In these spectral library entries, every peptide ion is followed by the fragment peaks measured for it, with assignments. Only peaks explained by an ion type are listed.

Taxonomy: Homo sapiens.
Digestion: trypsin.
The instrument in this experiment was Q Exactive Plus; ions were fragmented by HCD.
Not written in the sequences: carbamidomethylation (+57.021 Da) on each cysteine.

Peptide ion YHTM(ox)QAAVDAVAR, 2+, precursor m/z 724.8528
101.071 78 Q immonium
110.071 286 H immonium
136.075 167 Y immonium
158.092 61 y1-NH3+
175.119 237 y1+
239.113 78 internal-HT
246.155 65 y2+
273.134 157 a2+
301.129 999 b2+
402.176 149 b3+
416.260 239 y4+
531.286 60 y5+
630.352 64 y6+
634.312 87 y12-H2O++
643.321 176 y12++
692.846 64 parent-CH4SO++
701.394 141 y7+
715.844 109 parent-H2O++
716.351 144 parent-H2O++ iso1
772.436 164 y8+
883.456 80 y9-NH3+
900.491 133 y9+
983.523 249 y10-CH4SO+
1047.516 115 y10+
1084.576 424 y11-CH4SO+
1148.573 192 y11+
P(correct): 99%

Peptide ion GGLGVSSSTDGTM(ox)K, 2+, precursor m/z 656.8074
129.102 936 y1-H2O+
130.086 215 y1-NH3+
147.113 428 y1+
200.139 119 a3+
228.134 243 b3+
257.160 251 a4+
285.155 766 b4+
294.148 174 y2+
356.229 658 a5+
384.226 144 b5+
388.219 241 y4-CH4SO+
452.217 320 y4+
668.292 128 y6+
755.321 189 y7+
778.356 249 y8-CH4SO+
842.355 230 y8+
865.388 999 y9-CH4SO+
911.373 157 y9-H2O+
929.382 918 y9+
1021.477 248 y11-CH4SO+
1028.455 135 y10+
1085.474 224 y11+
P(correct): 99%